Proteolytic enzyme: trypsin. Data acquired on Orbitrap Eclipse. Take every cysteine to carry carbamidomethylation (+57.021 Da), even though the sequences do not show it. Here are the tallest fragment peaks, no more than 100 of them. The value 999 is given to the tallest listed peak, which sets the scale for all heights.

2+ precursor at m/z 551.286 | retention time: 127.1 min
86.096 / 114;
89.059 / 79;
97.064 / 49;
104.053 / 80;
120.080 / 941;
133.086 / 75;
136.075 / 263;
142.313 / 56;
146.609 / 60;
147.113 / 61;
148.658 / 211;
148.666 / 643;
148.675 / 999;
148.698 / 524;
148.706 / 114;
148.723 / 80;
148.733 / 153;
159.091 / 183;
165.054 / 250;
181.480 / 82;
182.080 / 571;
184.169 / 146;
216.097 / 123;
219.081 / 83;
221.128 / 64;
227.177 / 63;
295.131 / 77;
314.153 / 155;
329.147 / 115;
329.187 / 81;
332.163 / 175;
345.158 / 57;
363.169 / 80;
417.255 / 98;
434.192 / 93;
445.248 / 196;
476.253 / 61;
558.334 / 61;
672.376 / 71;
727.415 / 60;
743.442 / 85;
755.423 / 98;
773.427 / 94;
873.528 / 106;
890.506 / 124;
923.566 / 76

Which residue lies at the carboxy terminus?
Tyrosine (Y).

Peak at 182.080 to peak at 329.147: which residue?
The residue mass of phenylalanine (F) is 147.068, which matches the gap of 147.067.

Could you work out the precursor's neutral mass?
Take the m/z, subtract 1.00728, multiply what remains by 2, and you get 1100.557 Da.

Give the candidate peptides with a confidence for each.
  MSLIINTFY, 99%

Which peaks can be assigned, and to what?
120.080 imm. F, 182.080 y1, 136.075 imm. Y, 445.248 b4, 332.163 b3, 314.153 b3-H2O, 329.147 y2, 86.096 imm. L/I, 755.423 b7-H2O, 417.255 a4, 773.427 b7, 219.081 b2, 363.169 internal NTF, 104.053 imm. M, 672.376 b6, 558.334 b5, 476.253 internal INTF, 345.158 internal NTF-H2O

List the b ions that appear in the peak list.
b2, b3, b4, b5, b6 and b7.

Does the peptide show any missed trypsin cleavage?
None.

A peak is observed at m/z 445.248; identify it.
At m/z 445.248 the ion is b4, which denotes the first 4 residues (MSLI), charge 1+.

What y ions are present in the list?
y1 and y2.